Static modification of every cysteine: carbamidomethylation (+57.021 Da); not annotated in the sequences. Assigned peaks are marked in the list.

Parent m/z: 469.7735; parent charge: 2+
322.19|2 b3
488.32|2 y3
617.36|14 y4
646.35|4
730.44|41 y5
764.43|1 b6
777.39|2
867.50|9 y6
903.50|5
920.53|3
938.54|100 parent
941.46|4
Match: AHLEK[hydroxyisobutyryl]VR (probable)
PTMs: hydroxyisobutyrylation on K5 | Share of listed intensity explained: 91% | Bonds covered: 5 of 6 | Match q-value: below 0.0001 | Taxon: Mus musculus

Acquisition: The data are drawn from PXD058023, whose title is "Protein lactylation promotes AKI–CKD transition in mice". organism=Mus musculus. Sample details: material: kidney. Proteins were cut into peptides with trypsin. The measurements were made on timsTOF Pro. These are deconvoluted peaks, so an ion of higher charge, the precursor included, can appear at its 1+ m/z.